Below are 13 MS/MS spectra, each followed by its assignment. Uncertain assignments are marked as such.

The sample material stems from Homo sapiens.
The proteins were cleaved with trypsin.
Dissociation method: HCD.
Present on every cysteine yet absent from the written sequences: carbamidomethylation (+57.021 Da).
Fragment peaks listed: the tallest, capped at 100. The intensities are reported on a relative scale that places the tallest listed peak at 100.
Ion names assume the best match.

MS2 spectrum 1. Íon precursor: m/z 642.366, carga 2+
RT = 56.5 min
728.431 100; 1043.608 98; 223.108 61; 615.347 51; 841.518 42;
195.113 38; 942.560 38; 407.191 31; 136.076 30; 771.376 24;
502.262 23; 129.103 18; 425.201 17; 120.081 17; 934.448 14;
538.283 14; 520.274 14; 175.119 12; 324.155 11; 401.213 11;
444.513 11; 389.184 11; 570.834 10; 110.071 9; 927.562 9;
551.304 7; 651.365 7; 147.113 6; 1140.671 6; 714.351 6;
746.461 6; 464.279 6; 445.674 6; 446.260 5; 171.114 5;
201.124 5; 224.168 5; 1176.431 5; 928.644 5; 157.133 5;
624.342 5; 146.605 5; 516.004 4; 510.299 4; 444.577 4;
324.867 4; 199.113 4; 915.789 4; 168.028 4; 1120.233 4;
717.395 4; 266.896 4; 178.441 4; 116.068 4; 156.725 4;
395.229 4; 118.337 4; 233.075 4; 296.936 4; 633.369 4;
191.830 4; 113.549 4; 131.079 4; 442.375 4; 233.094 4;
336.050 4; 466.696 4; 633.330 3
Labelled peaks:
175.119 → y1 +R
401.213 → y3 +PE
502.262 → y4 +T
615.347 → y5 +L
728.431 → y6 +L
841.518 → y7 +I
942.560 → y8 +T
1043.608 → y9 +T
1140.671 → y10 +P
570.834 → y10++
223.108 → b2-H2O
324.155 → b3-H2O
425.201 → b4-H2O
538.283 → b5-H2O
651.365 → b6-H2O
Peptide call: (ac)-TPTTILLTPER 99%

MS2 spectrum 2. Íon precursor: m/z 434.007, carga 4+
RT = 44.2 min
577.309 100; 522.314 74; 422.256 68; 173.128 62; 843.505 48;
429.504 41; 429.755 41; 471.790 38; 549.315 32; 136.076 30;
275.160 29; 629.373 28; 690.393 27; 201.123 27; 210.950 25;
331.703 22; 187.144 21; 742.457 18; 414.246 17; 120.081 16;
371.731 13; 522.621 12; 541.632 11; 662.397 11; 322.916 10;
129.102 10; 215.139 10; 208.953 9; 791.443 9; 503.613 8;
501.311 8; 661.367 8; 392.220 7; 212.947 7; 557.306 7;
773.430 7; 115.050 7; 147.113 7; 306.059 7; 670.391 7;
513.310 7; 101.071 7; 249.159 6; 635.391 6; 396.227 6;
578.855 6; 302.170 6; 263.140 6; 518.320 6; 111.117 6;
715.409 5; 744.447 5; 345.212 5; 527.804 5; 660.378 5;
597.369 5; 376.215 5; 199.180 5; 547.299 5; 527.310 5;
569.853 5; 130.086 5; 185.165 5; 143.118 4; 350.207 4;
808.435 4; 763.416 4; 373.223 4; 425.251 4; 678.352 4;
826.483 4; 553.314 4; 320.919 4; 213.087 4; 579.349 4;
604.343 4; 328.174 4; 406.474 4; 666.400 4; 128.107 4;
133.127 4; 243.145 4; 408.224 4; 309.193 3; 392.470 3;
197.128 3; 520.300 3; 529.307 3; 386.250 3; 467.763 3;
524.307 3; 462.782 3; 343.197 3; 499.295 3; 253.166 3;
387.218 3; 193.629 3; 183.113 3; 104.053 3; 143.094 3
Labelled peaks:
147.113 → y1 +K
345.212 → y3 +PT
501.311 → y4 +R
629.373 → y5 +Q
742.457 → y6 +L
371.731 → y6++
843.505 → y7 +T
422.256 → y7++
471.790 → y8++ +V
522.314 → y9++ +T
578.855 → y10++ +L
414.246 → b4
577.309 → b5 +Y
690.393 → b6 +L
791.443 → b7 +T
396.227 → b7++
129.102 → y1-H2O
130.086 → y1-NH3
826.483 → y7-NH3
462.782 → y8-H2O++
513.310 → y9-H2O++
569.853 → y10-H2O++
253.166 → b2-NH3
773.430 → b7-H2O
387.218 → b7-H2O++
386.250 → a4
549.315 → a5
662.397 → a6
429.504 → precursor-H2O++++
429.755 → precursor-NH3++++
173.128 → int TV-CO
183.113 → int TV-H2O
187.144 → int LT-CO
197.128 → int LT-H2O
201.123 → int TV
215.139 → int LT
302.170 → int TVT
343.197 → int TLQ
499.295 → int TLQR
101.071 → immonium Q
136.076 → immonium Y
Peptide call: IRGSYLTVTLQRPTK 99%

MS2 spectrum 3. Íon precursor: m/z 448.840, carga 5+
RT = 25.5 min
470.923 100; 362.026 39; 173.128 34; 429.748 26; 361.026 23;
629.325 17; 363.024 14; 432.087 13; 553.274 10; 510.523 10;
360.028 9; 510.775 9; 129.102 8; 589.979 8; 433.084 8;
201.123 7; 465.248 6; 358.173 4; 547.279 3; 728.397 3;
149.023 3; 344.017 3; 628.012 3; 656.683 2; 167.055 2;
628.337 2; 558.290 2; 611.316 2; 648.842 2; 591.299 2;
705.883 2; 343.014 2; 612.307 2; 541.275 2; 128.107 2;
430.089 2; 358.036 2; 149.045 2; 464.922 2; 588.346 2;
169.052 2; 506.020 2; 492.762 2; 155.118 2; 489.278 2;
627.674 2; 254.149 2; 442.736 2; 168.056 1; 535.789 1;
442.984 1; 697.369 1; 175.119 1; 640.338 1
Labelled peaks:
175.119 → y1 +R
489.278 → y5
588.346 → y6 +V
429.748 → y8++ +NR
705.883 → y13++
470.923 → y13+++
201.123 → b2 +TV
648.842 → y12-NH3++
697.369 → y13-NH3++
254.149 → b3-H2O
547.279 → b11-H2O++
173.128 → a2
553.274 → int PPSRD
Peptide call: TVASIKN(deam)DPPSRDNRVVGSAR 85%

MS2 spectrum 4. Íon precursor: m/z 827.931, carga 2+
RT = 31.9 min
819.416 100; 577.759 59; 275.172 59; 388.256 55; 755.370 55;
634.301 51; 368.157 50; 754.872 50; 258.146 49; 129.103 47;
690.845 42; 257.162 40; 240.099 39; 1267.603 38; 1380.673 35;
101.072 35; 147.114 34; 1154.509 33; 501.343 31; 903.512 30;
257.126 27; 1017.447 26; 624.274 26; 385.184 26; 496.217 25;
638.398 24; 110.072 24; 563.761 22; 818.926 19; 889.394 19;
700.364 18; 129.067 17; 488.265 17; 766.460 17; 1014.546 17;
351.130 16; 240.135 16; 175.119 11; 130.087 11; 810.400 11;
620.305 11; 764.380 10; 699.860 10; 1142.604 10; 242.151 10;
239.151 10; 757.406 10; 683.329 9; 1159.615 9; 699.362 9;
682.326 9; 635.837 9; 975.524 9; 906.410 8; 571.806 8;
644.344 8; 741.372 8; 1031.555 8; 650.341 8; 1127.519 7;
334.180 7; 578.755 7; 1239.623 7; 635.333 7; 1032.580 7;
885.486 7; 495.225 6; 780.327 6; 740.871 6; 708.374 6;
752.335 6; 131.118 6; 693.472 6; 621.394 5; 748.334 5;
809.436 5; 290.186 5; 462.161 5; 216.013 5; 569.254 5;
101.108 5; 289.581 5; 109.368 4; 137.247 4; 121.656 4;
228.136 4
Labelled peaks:
147.114 → y1 +K
275.172 → y2 +Q
388.256 → y3 +L
501.343 → y4 +L
638.398 → y5 +H
766.460 → y6 +Q
903.512 → y7 +H
1159.615 → y9 +QQ
644.344 → y10++ +Q
708.374 → y11++ +Q
240.099 → b2 +(pyro)-QQ
368.157 → b3 +Q
496.217 → b4 +Q
624.274 → b5 +Q
752.335 → b6 +Q
889.394 → b7 +H
1017.447 → b8 +Q
1154.509 → b9 +H
577.759 → b9++
1267.603 → b10 +L
634.301 → b10++
1380.673 → b11 +L
690.845 → b11++
754.872 → b12++ +Q
129.103 → y1-H2O
130.087 → y1-NH3
257.162 → y2-H2O
258.146 → y2-NH3
1014.546 → y8-NH3
1142.604 → y9-NH3
571.806 → y9-NH3++
635.837 → y10-NH3++
699.860 → y11-NH3++
351.130 → b3-NH3
569.254 → b9-NH3++
682.326 → b11-NH3++
818.926 → precursor-H2O++
819.416 → precursor-NH3++
242.151 → int LQ
257.126 → int QQ
385.184 → int QQQ
101.072 → immonium Q
101.108 → immonium K
110.072 → immonium H
755.370 → b12++ isotope
Peptide call: (pyro)-QQQQQQHQHLLQK 99%

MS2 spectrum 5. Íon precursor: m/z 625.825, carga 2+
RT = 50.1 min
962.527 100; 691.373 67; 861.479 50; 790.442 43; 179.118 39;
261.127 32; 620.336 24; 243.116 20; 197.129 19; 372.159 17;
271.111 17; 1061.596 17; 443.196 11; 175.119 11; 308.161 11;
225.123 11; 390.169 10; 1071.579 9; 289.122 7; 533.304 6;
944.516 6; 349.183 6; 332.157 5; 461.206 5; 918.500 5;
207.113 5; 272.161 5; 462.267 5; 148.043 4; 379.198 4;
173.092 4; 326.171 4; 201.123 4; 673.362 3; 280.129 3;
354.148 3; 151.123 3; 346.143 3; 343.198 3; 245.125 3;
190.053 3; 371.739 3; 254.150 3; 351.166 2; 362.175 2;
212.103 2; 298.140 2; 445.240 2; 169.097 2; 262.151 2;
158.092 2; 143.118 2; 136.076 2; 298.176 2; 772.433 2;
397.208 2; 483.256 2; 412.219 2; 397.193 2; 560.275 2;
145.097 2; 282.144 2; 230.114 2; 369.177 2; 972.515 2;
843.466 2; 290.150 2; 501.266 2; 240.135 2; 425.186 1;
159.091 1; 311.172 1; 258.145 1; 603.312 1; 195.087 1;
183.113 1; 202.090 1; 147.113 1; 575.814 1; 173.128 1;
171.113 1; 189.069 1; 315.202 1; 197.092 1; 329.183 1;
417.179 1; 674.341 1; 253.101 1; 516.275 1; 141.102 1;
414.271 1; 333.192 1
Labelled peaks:
175.119 → y1 +R
262.151 → y2 +S
349.183 → y3 +S
462.267 → y4 +L
533.304 → y5 +A
620.336 → y6 +S
691.373 → y7 +A
790.442 → y8 +V
861.479 → y9 +A
962.527 → y10 +T
1061.596 → y11 +V
190.053 → b1 +(ac)-M(ox)
289.122 → b2 +V
390.169 → b3 +T
461.206 → b4 +A
560.275 → b5 +V
158.092 → y1-NH3
245.125 → y2-NH3
332.157 → y3-NH3
445.240 → y4-NH3
516.275 → y5-NH3
603.312 → y6-NH3
673.362 → y7-H2O
674.341 → y7-NH3
772.433 → y8-H2O
843.466 → y9-H2O
944.516 → y10-H2O
225.123 → b2-CH4SO
271.111 → b2-H2O
326.171 → b3-CH4SO
372.159 → b3-H2O
397.208 → b4-CH4SO
443.196 → b4-H2O
261.127 → a2
362.175 → a3
143.118 → int AV-CO
145.097 → int TA-CO
171.113 → int AV
173.092 → int TA
173.128 → int VT-CO
183.113 → int VT-H2O
201.123 → int VT
212.103 → int ASA-H2O
230.114 → int ASA
240.135 → int VAS-H2O
254.150 → int VTA-H2O
258.145 → int VAS
272.161 → int VTA
329.183 → int AVAS
343.198 → int TAVA
Peptide call: (ac)-M(ox)VTAVASALSSR 99%

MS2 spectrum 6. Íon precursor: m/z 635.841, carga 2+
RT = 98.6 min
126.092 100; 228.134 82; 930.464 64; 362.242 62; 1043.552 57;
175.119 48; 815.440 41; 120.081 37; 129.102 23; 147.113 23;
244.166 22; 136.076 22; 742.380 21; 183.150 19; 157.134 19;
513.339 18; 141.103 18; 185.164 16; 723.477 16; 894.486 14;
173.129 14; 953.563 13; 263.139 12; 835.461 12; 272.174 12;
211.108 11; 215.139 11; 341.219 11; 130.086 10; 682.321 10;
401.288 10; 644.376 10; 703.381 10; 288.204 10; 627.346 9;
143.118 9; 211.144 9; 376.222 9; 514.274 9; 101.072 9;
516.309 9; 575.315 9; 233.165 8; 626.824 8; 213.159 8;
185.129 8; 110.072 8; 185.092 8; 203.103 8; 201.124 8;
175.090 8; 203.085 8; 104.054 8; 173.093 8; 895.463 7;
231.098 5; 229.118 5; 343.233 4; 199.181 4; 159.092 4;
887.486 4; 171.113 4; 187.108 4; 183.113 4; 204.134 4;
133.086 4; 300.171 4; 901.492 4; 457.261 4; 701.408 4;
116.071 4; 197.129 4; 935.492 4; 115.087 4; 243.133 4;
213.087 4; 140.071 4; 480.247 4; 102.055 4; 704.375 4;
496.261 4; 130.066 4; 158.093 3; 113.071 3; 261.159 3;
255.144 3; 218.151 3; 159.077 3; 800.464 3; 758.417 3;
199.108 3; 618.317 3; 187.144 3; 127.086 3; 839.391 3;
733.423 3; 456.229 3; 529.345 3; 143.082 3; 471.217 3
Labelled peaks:
175.119 → y1 +R
288.204 → y2 +I
401.288 → y3 +L
516.309 → y4 +D
644.376 → y5 +Q
758.417 → y6 +N
815.440 → y7 +G
930.464 → y8 +D
1043.552 → y9 +L
228.134 → b2 +(ac)-GK
341.219 → b3 +L
158.093 → y1-NH3
627.346 → y5-NH3
211.108 → b2-NH3
471.217 → int NQDL
101.072 → immonium Q
Peptide call: (ac)-GKLDGNQDLIR 98%

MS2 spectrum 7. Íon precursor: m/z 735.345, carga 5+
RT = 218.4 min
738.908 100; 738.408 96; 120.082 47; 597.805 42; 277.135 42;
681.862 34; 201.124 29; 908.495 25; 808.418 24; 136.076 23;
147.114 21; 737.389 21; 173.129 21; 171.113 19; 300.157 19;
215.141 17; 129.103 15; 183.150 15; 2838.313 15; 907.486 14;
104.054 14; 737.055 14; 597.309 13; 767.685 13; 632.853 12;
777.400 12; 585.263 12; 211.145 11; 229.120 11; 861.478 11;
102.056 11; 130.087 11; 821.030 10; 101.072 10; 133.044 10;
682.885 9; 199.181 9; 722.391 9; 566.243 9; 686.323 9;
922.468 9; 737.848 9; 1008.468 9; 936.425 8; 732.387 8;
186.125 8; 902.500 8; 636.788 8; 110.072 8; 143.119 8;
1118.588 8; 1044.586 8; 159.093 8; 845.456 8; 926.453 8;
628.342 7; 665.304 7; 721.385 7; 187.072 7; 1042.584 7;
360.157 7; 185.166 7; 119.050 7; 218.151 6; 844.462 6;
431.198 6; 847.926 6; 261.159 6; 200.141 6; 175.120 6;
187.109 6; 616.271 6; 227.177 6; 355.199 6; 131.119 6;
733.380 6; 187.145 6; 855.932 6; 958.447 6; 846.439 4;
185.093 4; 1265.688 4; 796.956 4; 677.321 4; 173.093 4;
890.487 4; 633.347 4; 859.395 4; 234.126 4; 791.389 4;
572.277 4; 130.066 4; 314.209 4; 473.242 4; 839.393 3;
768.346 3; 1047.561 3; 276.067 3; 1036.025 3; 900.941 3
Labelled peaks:
147.114 → y1 +K
218.151 → y2 +A
732.387 → y7
902.500 → y9 +GI
1008.468 → y18++
767.685 → y21+++ +DGL
821.030 → y22+++ +C
129.103 → y1-H2O
130.087 → y1-NH3
200.141 → y2-H2O
201.124 → y2-NH3
102.056 → immonium E
104.054 → immonium M
110.072 → immonium H
120.082 → immonium F
133.044 → immonium C(cam)
Peptide call: (ac)-IGEMPLTDSILCDGLTDAFHNCHMGITAENVAK 60%

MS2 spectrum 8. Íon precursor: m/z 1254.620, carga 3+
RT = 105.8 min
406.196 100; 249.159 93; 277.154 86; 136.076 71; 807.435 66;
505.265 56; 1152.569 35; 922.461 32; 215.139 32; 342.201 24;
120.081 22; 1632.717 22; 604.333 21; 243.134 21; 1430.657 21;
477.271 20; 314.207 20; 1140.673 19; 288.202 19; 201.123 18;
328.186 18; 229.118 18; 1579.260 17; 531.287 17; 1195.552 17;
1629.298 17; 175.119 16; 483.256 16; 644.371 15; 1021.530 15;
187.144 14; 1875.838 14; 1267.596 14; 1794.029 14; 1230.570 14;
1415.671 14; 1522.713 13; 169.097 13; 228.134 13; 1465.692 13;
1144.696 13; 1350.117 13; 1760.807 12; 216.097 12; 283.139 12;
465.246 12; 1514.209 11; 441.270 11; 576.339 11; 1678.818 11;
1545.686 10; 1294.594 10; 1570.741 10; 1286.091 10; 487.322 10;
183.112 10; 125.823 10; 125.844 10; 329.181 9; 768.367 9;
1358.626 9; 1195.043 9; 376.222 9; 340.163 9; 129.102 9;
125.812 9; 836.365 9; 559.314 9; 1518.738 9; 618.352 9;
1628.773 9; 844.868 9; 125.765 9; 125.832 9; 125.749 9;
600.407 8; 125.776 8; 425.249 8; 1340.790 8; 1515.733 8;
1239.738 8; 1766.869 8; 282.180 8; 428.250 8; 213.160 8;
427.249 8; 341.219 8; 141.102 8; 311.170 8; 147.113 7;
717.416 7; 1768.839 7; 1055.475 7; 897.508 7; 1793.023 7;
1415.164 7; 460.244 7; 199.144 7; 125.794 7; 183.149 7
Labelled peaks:
175.119 → y1 +R
288.202 → y2 +L
531.287 → y4 +NE
644.371 → y5 +L
807.435 → y6 +Y
922.461 → y7 +D
1021.530 → y8 +V
1152.569 → y9 +M
1267.596 → y10 +D
1430.657 → y11 +Y
1545.686 → y12 +D
1632.717 → y13 +S
1760.807 → y14 +K
1875.838 → y15 +D
1195.043 → y20++
1230.570 → y21++ +A
1294.594 → y22++ +Q
1358.626 → y23++ +Q
1415.164 → y24++ +L
1465.692 → y25++ +T
1522.713 → y26++ +N
1579.260 → y27++ +L
277.154 → b2 +YL
406.196 → b3 +E
505.265 → b4 +V
604.333 → b5 +V
717.416 → b6 +L
1286.091 → y22-NH3++
1350.117 → y23-NH3++
1514.209 → y26-NH3++
1570.741 → y27-NH3++
249.159 → a2
477.271 → a4
576.339 → a5
187.144 → int TL-CO
199.144 → int VV
201.123 → int EV-CO
213.160 → int VL
215.139 → int TL
216.097 → int NT
228.134 → int LN
229.118 → int EV
243.134 → int LE
311.170 → int LNT-H2O
328.186 → int EVV
329.181 → int LNT
342.201 → int LEV
428.250 → int VLNT
441.270 → int LEVV
136.076 → immonium Y
1195.552 → y20++ isotope
1415.671 → y24++ isotope
Peptide call: YLEVVLNTLQQASQAQVDKSDYDMVDYLNELR picked at isotope +1 90%

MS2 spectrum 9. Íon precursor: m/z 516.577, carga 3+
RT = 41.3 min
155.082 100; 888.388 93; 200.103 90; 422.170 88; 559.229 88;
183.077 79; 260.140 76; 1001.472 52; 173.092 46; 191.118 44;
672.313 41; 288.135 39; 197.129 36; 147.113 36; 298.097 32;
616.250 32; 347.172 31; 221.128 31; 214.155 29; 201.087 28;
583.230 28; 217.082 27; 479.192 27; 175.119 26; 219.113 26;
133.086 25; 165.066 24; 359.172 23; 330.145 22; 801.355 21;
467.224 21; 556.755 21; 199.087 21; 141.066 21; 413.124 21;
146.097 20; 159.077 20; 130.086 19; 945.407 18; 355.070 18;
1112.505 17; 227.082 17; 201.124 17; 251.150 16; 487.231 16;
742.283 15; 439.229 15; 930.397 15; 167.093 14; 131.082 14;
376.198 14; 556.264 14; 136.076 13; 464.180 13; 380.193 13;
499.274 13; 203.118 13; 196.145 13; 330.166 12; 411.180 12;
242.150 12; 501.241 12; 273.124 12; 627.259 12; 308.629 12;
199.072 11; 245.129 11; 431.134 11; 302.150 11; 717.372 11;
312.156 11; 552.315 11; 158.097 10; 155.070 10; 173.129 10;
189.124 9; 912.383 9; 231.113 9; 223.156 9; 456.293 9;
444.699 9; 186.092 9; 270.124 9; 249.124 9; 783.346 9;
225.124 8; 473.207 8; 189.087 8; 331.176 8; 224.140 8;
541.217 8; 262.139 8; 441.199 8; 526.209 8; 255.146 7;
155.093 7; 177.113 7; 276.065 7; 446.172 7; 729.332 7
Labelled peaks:
147.113 → y1 +K
262.139 → y2 +D
422.170 → y3 +C
559.229 → y4 +H
672.313 → y5 +L
801.355 → y6 +E
888.388 → y7 +S
444.699 → y7++
1001.472 → y8 +L
501.241 → y8++
201.087 → b2 +(ac)-GT
130.086 → y1-NH3
541.217 → y4-H2O
783.346 → y6-H2O
1112.505 → y9-NH3
556.264 → y9-H2O++
556.755 → y9-NH3++
183.077 → b2-H2O
330.145 → b3-H2O
173.092 → a2
312.156 → int LSE-H2O
330.166 → int LSE
347.172 → int FAQ
380.193 → int ELH
411.180 → int LHC
413.124 → int HCD
467.224 → int SELH
526.209 → int LHCD
Peptide call: (ac)-GTFAQLSELHCDK 99%

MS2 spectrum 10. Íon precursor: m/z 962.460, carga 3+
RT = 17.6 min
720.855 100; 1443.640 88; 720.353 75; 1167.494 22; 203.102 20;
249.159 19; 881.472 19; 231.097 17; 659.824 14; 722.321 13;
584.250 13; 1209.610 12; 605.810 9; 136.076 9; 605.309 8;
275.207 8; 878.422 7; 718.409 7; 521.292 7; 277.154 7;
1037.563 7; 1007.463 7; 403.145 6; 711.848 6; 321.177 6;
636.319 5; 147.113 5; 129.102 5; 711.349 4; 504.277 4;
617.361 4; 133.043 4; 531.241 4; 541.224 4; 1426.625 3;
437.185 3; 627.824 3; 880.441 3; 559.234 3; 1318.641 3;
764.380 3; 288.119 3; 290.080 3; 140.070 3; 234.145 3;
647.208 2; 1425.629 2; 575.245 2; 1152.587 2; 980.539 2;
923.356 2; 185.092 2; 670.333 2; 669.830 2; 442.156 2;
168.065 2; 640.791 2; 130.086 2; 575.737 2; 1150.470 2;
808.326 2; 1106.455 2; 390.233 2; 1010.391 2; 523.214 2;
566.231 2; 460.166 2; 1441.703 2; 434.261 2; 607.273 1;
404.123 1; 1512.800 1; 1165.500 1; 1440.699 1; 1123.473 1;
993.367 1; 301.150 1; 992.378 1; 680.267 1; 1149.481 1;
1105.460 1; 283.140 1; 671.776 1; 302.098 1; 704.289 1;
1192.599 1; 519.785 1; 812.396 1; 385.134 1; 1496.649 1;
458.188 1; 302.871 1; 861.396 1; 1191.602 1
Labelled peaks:
147.113 → y1 +K
275.207 → y2 +K
390.233 → y3 +D
504.277 → y4 +N
617.361 → y5 +L
718.409 → y6 +T
881.472 → y7 +Y
980.539 → y8 +V
1037.563 → y9 +G
1152.587 → y10 +D
1209.610 → y11 +G
605.309 → y11++
669.830 → y12++ +E
720.353 → y13++ +T
129.102 → y1-H2O
130.086 → y1-NH3
1191.602 → y11-H2O
711.349 → y13-H2O++
288.119 → int TEG
302.098 → int EGD
403.145 → int TEGD
133.043 → immonium C(cam)
136.076 → immonium Y
605.810 → y11++ isotope
670.333 → y12++ isotope
711.848 → y13-H2O++ isotope
720.855 → y13++ isotope
1192.599 → y11-H2O isotope
Peptide call: YQ(deam)CKNYYRLRTEGDGVYTLNDKK 40% / YQCKN(deam)YYRLRTEGDGVYTLNDKK 35% / YQCKNYYRLRTEGDGVYTLNDKK picked at isotope +1 10%

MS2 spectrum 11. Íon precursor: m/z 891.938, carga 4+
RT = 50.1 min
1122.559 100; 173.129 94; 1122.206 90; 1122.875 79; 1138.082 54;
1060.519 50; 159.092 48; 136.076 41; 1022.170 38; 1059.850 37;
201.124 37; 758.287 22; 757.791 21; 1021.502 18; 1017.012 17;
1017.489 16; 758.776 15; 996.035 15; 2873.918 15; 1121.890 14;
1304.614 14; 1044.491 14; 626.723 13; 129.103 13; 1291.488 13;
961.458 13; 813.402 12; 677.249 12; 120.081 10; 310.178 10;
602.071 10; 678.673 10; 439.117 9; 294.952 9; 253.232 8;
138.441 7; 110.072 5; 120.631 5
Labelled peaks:
310.178 → y2 +YK
1017.012 → y16++
1021.502 → y24+++
1059.850 → y25+++ +D
1121.890 → y26+++ +W
201.124 → b2 +TV
129.103 → y1-H2O
173.129 → a2
136.076 → immonium Y
159.092 → immonium W
Peptide call: TVWDWELMNDIKPIWQRPSKEVEEDEYK picked at isotope +1 55%

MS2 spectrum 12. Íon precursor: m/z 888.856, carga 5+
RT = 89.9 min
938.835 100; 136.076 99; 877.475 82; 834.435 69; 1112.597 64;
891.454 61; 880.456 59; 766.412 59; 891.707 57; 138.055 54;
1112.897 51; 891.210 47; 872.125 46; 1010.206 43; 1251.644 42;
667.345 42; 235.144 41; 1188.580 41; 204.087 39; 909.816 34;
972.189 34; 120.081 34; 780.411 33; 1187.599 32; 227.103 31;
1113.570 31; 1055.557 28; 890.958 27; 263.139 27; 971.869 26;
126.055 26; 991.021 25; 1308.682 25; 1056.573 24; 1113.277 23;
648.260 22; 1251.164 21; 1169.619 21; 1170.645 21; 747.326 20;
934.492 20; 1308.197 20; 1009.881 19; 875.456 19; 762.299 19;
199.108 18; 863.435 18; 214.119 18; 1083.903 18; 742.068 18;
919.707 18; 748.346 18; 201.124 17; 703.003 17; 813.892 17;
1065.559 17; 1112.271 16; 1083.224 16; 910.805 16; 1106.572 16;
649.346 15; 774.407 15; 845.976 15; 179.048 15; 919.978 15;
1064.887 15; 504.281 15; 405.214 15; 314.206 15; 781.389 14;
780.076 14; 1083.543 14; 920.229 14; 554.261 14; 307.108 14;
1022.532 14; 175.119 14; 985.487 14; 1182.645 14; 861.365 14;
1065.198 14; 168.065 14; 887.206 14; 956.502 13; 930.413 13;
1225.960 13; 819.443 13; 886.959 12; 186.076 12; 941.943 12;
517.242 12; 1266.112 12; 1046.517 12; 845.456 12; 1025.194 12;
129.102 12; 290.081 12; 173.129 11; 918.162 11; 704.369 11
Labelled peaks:
175.119 → y1 +R
819.443 → y7
956.502 → y8 +H
1055.557 → y9 +V
877.475 → y16++
991.021 → y18++ +NL
1169.619 → y21++ +DLE
780.076 → y21+++
1251.164 → y22++ +Y
834.435 → y22+++
872.125 → y23+++ +L
909.816 → y24+++ +L
938.835 → y25+++ +S
971.869 → y26+++ +V
1009.881 → y27+++ +N
1083.224 → y29+++ +GY
1187.599 → y32+++ +PES
263.139 → b2 +VY
554.261 → b5 +GSF
667.345 → b6 +L
766.412 → b7 +V
880.456 → b8 +N
1106.572 → b10 +PE
649.346 → b6-H2O
863.435 → b8-NH3
235.144 → a2
314.206 → int SLL
405.214 → int GSFL
648.260 → int PESGYN
120.081 → immonium F
136.076 → immonium Y
780.411 → y21+++ isotope
Peptide call: VYGSFLVNPESGYNVSLLYDLENLPASKDSIVHQAGM(ox)LKR 98%

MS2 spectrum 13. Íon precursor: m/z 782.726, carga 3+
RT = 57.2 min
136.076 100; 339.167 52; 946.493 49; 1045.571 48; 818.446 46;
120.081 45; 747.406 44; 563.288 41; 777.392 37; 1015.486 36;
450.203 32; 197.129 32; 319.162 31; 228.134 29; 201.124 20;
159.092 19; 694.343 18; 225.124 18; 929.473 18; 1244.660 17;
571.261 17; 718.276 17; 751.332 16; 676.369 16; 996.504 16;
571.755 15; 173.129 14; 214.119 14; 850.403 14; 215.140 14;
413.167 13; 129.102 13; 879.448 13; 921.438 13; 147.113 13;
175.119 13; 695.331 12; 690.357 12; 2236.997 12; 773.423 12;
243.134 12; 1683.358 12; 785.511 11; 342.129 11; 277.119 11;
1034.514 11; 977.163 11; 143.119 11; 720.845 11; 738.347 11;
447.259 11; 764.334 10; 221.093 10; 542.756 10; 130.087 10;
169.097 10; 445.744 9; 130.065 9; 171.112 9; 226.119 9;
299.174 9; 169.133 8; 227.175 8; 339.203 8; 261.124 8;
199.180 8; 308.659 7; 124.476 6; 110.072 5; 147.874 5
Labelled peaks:
147.113 → y1 +K
319.162 → y3 +GD
450.203 → y4 +M
563.288 → y5 +L
676.369 → y6 +I
747.406 → y7 +A
818.446 → y8 +A
946.493 → y9 +Q
1045.571 → y10 +V
1244.660 → y13 +GAA
243.134 → b2 +(ac)-SI
129.102 → y1-H2O
130.087 → y1-NH3
929.473 → y9-NH3
225.124 → b2-H2O
339.167 → b3-H2O
751.332 → b7-H2O
850.403 → b8-H2O
921.438 → b9-H2O
215.140 → a2
143.119 → int AV-CO
171.112 → int AV
199.180 → int IL-CO
221.093 → int YG
227.175 → int IL
228.134 → int IN
299.174 → int AVQ
342.129 → int PDE
413.167 → int PDEA
136.076 → immonium Y
Peptide call: (ac)-SINPDEAVAYGAAVQAAILMGDK 99%